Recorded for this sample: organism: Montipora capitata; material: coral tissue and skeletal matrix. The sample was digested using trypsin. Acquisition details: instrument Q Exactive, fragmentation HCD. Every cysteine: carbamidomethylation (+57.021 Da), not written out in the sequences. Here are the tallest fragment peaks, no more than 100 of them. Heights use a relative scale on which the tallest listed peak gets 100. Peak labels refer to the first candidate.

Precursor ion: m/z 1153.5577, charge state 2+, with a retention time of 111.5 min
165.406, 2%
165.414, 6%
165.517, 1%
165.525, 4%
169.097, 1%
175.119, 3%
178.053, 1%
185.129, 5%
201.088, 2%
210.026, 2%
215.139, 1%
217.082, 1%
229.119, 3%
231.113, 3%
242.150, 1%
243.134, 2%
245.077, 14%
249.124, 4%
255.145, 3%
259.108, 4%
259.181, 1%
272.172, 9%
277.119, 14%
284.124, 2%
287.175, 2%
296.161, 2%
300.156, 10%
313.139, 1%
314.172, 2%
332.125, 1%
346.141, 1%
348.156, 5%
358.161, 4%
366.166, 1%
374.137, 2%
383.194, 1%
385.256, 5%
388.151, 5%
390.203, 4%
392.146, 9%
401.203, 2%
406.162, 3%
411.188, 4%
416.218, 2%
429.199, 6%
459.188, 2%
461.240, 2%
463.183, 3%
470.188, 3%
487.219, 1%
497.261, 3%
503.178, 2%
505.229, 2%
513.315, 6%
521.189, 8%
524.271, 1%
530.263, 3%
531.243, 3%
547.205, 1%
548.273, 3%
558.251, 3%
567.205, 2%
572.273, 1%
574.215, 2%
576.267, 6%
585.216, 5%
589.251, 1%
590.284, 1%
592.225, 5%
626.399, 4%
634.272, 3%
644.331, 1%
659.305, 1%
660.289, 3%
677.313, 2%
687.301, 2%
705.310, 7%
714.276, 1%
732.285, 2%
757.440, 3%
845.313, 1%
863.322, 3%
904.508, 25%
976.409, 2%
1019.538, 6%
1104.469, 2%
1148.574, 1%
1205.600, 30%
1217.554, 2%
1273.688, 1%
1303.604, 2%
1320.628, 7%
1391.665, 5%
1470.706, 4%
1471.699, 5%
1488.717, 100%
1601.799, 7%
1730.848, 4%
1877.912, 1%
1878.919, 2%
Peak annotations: none
Interpretation: unassigned